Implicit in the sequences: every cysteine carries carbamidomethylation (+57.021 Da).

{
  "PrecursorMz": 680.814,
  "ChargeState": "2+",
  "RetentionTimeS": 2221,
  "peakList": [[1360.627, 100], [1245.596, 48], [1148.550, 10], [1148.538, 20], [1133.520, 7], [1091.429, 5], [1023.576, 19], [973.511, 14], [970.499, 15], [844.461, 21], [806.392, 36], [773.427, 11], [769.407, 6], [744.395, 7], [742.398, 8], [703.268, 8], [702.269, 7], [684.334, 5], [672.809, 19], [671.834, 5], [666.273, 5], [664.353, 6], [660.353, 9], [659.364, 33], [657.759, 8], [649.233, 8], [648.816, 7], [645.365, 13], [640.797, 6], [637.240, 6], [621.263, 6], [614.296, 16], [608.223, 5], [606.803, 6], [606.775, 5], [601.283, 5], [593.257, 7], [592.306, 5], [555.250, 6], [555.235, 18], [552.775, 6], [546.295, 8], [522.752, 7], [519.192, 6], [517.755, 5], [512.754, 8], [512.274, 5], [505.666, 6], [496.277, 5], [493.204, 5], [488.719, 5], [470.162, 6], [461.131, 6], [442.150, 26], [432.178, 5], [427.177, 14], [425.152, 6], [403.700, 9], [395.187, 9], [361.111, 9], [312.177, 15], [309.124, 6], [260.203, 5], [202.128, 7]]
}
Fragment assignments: 312.177: y2+ +HR; 659.364: y5+ +FTV; 806.392: y6+ +M[Oxidation]; 403.700: y6++; 517.755: y8++ +DL; 1148.550: y9+ +N; 1245.596: y10+ +P; 442.150: b4+; 555.235: b5+ +L; 702.269: b6+ +M[Oxidation]; 742.398: y6-CH4SO+; 395.187: y6-NH3++; 970.499: y8-CH4SO+; 614.296: y10-H2O++; 309.124: b3-H2O+; 648.816: precursor-CH4SO++; 1360.627: precursor+
Putative peptide: DPNDLM[Oxidation]FTVHR
Conf.: near certain
PTMs: oxidation on M6
Chemical formula: C58H89N17O19S
Calculated monoisotopic mass: 1359.6241 Da
Share of listed intensity explained: 50%
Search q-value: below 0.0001

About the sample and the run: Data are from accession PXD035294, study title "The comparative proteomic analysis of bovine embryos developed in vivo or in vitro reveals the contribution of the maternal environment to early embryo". Sample organism: Bos taurus. Experimental condition: material: pool of 4 embryos; time: 4-6 cell stage. Proteins were proteolysed with trypsin. Measured on timsTOF.